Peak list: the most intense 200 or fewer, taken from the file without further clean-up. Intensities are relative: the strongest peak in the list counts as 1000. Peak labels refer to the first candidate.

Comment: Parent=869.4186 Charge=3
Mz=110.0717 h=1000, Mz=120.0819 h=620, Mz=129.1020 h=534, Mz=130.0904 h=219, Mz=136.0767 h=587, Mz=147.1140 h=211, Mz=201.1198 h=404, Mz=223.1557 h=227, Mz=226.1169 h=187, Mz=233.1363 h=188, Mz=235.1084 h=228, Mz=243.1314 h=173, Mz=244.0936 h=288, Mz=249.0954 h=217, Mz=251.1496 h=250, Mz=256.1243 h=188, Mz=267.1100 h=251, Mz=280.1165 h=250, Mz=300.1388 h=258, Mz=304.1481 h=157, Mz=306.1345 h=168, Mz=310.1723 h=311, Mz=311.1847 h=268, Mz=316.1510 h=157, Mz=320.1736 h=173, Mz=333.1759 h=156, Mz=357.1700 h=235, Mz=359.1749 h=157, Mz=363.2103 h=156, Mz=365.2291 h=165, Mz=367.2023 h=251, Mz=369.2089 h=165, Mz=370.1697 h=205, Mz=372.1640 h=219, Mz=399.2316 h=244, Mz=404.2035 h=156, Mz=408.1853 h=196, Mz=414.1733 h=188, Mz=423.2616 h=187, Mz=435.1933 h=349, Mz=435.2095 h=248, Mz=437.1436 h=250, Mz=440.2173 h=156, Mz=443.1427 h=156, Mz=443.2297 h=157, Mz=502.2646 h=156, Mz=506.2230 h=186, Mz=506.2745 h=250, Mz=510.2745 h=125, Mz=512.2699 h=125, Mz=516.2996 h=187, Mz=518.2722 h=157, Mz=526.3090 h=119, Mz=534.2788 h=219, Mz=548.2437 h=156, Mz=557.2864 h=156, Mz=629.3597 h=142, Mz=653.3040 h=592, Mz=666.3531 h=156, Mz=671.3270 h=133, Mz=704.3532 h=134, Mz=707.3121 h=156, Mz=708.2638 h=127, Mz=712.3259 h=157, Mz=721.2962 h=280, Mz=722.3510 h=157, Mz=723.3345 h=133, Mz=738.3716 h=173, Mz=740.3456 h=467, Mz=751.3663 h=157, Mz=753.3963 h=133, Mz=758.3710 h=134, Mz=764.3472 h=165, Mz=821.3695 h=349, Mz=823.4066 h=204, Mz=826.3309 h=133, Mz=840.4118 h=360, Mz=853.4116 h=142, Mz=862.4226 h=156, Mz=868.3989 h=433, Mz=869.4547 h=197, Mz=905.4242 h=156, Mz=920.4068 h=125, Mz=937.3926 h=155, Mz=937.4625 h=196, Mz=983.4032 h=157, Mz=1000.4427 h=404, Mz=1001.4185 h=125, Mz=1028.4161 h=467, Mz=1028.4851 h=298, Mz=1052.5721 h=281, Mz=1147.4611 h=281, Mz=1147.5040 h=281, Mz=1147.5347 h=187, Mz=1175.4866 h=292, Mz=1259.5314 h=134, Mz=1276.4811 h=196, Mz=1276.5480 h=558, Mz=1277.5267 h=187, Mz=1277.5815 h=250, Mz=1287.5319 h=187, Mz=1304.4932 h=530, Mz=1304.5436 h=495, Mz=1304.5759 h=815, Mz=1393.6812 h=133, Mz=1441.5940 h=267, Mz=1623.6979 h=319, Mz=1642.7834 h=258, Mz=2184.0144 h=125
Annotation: y1 at 147.1140, y2 at 310.1723, y3 at 423.2616, y5 at 666.3531, y9 at 1052.5721, b2 at 320.1736, b3 at 435.1933, b5 at 653.3040, b6 at 740.3456, b8 at 1028.4161, b9 at 1175.4866, b10 at 1304.5436, b11 at 1441.5940, b11(2+) at 721.2962, b13(2+) at 821.3695, b17(2+) at 1028.4851, b18 at 2184.0144, y1-H2O at 129.1020, y9-NH3(2+) at 518.2722, b10-NH3 at 1287.5319, b13-H2O at 1623.6979, b15-H2O(2+) at 905.4242, a9 at 1147.5040, a10 at 1276.5480, internal SID at 316.1510, imm H at 110.0717, imm F at 120.0819, imm Y at 136.0767
Best hit: RYDAFSQC(cam)FEHISVSIDQIYK (prob. 0.99)
Monoisotopic mass: 2605.2271 Da | Share of listed intensity explained: 37% | Cleavages seen: 15 of 20 | Species: Mus musculus

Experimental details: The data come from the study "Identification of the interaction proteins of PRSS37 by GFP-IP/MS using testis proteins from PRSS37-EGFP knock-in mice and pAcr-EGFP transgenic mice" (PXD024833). The biological source of the sample is Mus musculus. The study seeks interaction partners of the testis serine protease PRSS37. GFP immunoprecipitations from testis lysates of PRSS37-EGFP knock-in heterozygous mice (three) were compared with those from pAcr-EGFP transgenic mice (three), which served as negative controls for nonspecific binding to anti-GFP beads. The sample: material: testis; genotype: PRSS37-EGFP knock-in heterozygous; extract: anti-GFP immunoprecipitation. The peptides result from digestion with trypsin. Which instrument? TripleTOF 5600.